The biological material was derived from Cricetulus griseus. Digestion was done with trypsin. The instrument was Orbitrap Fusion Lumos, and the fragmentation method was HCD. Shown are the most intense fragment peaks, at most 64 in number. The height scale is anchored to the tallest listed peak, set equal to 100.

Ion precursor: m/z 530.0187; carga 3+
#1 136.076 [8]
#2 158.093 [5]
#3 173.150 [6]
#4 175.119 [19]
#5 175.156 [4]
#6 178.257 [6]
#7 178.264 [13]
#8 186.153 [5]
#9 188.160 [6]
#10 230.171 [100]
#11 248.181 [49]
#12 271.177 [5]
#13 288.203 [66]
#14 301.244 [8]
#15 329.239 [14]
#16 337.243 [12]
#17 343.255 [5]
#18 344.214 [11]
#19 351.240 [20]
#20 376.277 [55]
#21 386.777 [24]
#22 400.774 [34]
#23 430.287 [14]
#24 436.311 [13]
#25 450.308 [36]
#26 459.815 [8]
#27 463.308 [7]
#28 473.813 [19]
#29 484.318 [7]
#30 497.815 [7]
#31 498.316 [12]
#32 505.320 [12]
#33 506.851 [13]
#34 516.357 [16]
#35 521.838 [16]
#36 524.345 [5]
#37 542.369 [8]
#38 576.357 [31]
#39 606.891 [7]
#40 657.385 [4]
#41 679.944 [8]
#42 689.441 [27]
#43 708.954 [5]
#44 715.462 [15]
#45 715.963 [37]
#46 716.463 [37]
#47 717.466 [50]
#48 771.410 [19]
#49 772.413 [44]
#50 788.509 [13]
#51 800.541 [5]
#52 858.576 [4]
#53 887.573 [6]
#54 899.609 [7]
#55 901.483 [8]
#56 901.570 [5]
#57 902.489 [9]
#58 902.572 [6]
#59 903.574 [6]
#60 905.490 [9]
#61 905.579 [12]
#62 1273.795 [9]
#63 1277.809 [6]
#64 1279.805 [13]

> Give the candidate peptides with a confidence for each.
1) (tmt)-NK(tmt)VVIAEK(tmt), 99%

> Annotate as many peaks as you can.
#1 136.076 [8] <unknown>
#2 158.093 [5] <unknown>
#3 173.150 [6] <unknown>
#4 175.119 [19] <unknown>
#5 175.156 [4] <unknown>
#6 178.257 [6] <unknown>
#7 178.264 [13] <unknown>
#8 186.153 [5] <unknown>
#9 188.160 [6] <unknown>
#10 230.171 [100] <cleaved tag>
#11 248.181 [49] <unknown>
#12 271.177 [5] <unknown>
#13 288.203 [66] <unknown>
#14 301.244 [8] <unknown>
#15 329.239 [14] <unknown>
#16 337.243 [12] <unknown>
#17 343.255 [5] <unknown>
#18 344.214 [11] <b(1)>
#19 351.240 [20] <b(2)²⁺>
#20 376.277 [55] <y(1)>
#21 386.777 [24] <unknown>
#22 400.774 [34] <b(3)²⁺>
#23 430.287 [14] <unknown>
#24 436.311 [13] <unknown>
#25 450.308 [36] <b(4)²⁺>
#26 459.815 [8] <unknown>
#27 463.308 [7] <unknown>
#28 473.813 [19] <unknown>
#29 484.318 [7] <unknown>
#30 497.815 [7] <unknown>
#31 498.316 [12] <unknown>
#32 505.320 [12] <y(2)>
#33 506.851 [13] <b(5)²⁺>
#34 516.357 [16] <unknown>
#35 521.838 [16] <unknown>
#36 524.345 [5] <p-NH3³⁺>
#37 542.369 [8] <b(6)²⁺>
#38 576.357 [31] <y(3)>
#39 606.891 [7] <b(7)²⁺>
#40 657.385 [4] <unknown>
#41 679.944 [8] <unknown>
#42 689.441 [27] <y(4)>
#43 708.954 [5] <unknown>
#44 715.462 [15] <unknown>
#45 715.963 [37] <unknown>
#46 716.463 [37] <unknown>
#47 717.466 [50] <unknown>
#48 771.410 [19] <unknown>
#49 772.413 [44] <unknown>
#50 788.509 [13] <y(5)>
#51 800.541 [5] <b(3)>
#52 858.576 [4] <unknown>
#53 887.573 [6] <y(6)>
#54 899.609 [7] <b(4)>
#55 901.483 [8] <unknown>
#56 901.570 [5] <unknown>
#57 902.489 [9] <unknown>
#58 902.572 [6] <unknown>
#59 903.574 [6] <unknown>
#60 905.490 [9] <unknown>
#61 905.579 [12] <unknown>
#62 1273.795 [9] <unknown>
#63 1277.809 [6] <unknown>
#64 1279.805 [13] <unknown>